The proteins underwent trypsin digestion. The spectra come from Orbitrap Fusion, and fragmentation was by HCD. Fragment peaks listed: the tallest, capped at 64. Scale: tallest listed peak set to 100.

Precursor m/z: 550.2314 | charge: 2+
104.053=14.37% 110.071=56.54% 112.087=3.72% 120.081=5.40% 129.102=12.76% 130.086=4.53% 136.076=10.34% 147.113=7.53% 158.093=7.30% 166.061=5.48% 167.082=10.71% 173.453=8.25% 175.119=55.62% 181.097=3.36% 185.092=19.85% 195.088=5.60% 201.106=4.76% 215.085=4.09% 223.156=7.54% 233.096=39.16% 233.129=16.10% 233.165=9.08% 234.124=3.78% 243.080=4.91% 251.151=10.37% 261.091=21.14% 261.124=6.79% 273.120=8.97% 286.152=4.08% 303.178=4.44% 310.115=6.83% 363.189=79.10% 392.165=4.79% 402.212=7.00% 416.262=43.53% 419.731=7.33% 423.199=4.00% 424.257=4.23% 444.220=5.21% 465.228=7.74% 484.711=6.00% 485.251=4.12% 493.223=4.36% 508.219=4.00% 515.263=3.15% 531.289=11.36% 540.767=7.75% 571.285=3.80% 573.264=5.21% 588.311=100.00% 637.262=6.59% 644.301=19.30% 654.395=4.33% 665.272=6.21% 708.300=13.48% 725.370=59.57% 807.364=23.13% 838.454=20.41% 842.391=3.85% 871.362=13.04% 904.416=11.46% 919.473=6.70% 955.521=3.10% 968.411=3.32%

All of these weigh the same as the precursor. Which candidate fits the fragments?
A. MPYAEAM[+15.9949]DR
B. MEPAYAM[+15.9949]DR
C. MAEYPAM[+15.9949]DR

Option A.

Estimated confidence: 0.99
Peak labels: 104.053 imm(M) | 112.087 imm(R-NH3) | 136.076 imm(Y) | 158.093 y1-NH3 | 175.119 y1 | 201.106 a2 | 273.120 y2-NH3 | 392.165 b3 | 444.220 y4-CH4SO | 484.711 y8^2+ | 508.219 y4 | 573.264 y5-CH4SO | 637.262 y5 | 644.301 y6-CH4SO | 708.300 y6 | 807.364 y7-CH4SO | 871.362 y7 | 904.416 y8-CH4SO | 968.411 y8
Further peaks fit a co-eluting peptide: EMLHGDLQR (2+), giving 261.091 b2 | 303.178 y2 | 416.262 y3 | 531.289 y4 | 588.311 y5 | 725.370 y6 | 838.454 y7